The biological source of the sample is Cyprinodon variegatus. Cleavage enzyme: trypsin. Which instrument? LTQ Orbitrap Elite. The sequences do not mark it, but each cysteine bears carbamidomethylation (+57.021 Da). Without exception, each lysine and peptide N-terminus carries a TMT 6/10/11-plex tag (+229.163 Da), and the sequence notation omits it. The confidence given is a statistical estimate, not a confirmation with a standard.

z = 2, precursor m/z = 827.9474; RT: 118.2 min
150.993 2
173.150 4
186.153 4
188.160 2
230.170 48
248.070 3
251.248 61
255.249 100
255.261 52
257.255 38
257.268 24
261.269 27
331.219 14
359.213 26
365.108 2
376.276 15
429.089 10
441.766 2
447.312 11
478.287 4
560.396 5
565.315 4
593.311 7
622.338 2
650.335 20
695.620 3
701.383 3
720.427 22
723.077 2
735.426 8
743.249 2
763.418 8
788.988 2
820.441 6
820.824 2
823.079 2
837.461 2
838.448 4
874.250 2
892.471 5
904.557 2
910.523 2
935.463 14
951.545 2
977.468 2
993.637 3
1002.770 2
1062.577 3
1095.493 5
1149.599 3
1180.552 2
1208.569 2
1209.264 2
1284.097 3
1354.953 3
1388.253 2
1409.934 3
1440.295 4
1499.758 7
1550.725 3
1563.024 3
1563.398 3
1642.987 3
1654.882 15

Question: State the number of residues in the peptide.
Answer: Residue count: 11.

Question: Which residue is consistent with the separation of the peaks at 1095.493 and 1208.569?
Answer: It works out to 113.076, which fits leucine or isoleucine (L/I) (residue mass 113.084).

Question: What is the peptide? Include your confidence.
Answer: EFSGLGN(deam)CLAK
Conf.: very strong

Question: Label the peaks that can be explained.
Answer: [(230.170, "tag ion"), (359.213, "b1"), (720.427, "y4"), (650.335, "b4"), (376.276, "y1"), (1654.882, "parent"), (331.219, "a1"), (935.463, "b7"), (447.312, "y2"), (763.418, "b5"), (735.426, "a5"), (593.311, "b3"), (820.441, "b6"), (1095.493, "b8"), (560.396, "y3"), (892.471, "y6"), (478.287, "a2"), (565.315, "a3"), (1149.599, "y9"), (1062.577, "y8"), (1208.569, "b9"), (622.338, "a4")]

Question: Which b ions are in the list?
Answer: b1, b3, b4, b5, b6, b7, b8 and b9.

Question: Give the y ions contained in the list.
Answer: y1, y2, y3, y4, y6, y8 and y9.

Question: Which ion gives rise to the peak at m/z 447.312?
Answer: The ion observed at m/z 447.312 is y2. It represents the last 2 residues (AK), charge 1+.

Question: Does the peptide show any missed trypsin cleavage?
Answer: No site was missed.